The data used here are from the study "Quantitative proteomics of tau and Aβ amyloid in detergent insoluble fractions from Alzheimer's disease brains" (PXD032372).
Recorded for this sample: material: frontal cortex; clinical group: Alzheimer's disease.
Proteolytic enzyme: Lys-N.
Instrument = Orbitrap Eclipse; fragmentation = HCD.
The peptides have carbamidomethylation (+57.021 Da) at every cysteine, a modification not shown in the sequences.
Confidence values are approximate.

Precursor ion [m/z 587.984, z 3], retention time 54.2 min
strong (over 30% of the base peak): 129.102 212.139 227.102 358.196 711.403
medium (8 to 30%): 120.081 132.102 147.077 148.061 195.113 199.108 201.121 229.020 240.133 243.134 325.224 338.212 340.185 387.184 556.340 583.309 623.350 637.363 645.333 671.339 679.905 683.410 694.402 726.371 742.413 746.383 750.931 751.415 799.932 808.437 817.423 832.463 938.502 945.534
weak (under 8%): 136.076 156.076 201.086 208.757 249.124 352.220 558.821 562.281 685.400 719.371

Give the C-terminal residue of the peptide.
Glutamate (E).

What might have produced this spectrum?
KKGEIFELKAELNNE, confident, 99%

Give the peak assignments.
Imm-F at 120.081; b2++ at 129.102; y1+ at 148.061; b5+ at 556.340; b11++ at 637.363; b6-H2O+ at 685.400; b13-NH3++ at 742.413; b13++ at 750.931; y14++ at 817.423; b7+ at 832.463; b8+ at 945.534

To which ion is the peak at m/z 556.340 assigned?
m/z 556.340 corresponds to b5+, i.e. the first 5 residues (KKGEI), charge 1+.

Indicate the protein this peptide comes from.
AP-2 complex subunit beta (AP2B1, P63010), residues 11 to 25.

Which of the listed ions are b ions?
b2, b5, b7, b8, b11 and b13.